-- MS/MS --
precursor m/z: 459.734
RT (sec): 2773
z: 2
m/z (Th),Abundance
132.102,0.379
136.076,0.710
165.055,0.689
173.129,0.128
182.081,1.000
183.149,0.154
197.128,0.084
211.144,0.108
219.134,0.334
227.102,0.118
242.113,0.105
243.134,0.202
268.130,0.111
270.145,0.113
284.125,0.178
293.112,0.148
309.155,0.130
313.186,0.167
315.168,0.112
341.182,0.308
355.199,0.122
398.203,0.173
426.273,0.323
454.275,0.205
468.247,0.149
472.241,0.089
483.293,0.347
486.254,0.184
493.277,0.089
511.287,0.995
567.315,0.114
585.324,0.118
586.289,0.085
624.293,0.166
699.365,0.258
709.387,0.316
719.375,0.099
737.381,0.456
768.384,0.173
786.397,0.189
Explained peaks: y_1 = 182.081 | b_2 = 211.144 | b_4 = 355.199 | b_6 = 511.287 | b_8 = 737.381 | y_2-H2O = 293.112 | b_6-H2O = 493.277 | b_8-H2O = 719.375 | a_2 = 183.149 | a_6 = 483.293 | a_8 = 709.387 | int. PSG = 242.113 | int. GPE = 284.125 | int. PSGV = 341.182 | int. PSGVG = 398.203 | Y immonium = 136.076
Top hit: LPSGVGPEY
Conf.: 95%
Also possible: none
Mods: none
Elemental formula: C42H63N9O14
Share of listed intensity explained: 53%
Backbone bonds with an ion: 4 of 8
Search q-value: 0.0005
From protein: Rho guanine nucleotide exchange factor 18 (ARHGEF18, Q6ZSZ5)
Position in protein: 1183-1191
Precursor neutral mass: 917.453 Da
Residues the ladder does not order: L1-P2, S3-G4, V5-G6, P7-E8
Probably co-isolated: LPSTSVNSL, 2+, precursor 459.25. Ions: y_1 = 132.102 | y_2 = 219.134 | b_5 = 486.254 | b_6 = 585.324 | b_7 = 699.365 | b_8 = 786.397

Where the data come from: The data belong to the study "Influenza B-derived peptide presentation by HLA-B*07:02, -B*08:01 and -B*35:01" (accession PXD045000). In terms of species, the sample is from Homo sapiens. Sample conditions: strain: C1R.B*35:01; material: B-lymphoblastoid cells; genotype: transfected with HLA-B*35:01; treatment: uninfected; extract: HLA class I peptides immunopurified with W6/32 antibody; fraction: pool 4. The spectra come from peptides that were not subjected to protease digestion. The instrument used was Q Exactive.